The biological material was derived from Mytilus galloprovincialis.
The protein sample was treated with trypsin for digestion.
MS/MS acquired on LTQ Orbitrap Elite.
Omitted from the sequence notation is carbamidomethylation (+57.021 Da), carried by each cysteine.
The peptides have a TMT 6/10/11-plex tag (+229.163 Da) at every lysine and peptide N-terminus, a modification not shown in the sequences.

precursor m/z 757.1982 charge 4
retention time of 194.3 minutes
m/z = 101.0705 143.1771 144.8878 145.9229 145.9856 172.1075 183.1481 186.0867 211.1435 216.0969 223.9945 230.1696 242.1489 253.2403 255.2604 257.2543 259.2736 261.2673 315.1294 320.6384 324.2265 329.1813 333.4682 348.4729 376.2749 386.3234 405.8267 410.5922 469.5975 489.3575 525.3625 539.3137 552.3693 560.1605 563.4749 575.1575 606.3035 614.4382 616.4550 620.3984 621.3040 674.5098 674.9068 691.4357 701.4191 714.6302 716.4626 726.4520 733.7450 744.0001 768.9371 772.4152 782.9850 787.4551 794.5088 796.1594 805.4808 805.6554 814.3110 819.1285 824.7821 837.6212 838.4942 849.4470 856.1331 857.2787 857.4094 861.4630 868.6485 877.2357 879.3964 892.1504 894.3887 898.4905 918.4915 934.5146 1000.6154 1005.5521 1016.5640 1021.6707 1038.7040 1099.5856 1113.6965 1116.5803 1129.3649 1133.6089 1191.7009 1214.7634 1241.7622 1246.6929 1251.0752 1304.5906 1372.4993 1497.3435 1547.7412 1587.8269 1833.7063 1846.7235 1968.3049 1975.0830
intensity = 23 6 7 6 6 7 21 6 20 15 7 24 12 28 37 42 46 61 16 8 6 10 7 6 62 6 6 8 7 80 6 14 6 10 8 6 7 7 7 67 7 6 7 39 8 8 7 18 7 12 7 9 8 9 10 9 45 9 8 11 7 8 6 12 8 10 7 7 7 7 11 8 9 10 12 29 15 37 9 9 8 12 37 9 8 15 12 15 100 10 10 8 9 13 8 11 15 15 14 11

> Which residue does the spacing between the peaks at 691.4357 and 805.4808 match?
The step is 114.0451; asparagine (N) has residue mass 114.0429 and matches it.

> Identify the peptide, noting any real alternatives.
GKLNELQPLISQLQAENAMLK
Certainty: almost certain, 99%

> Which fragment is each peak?
376.2749 y1
489.3575 y2
620.3984 y3
691.4357 y4
805.4808 y5
934.5146 y6
1005.5521 y7
1133.6089 y8
1246.6929 y9
1000.6154 b5
1113.6965 b6
1241.7622 b7
726.4520 b9^2
782.9850 b10^2
1116.5803 y8-NH3
616.4550 a2
315.1294 int. AEN
324.2265 int. PLI
329.1813 int. ISQ
539.3137 int. PLISQ
101.0705 Imm-Q
230.1696 intact tag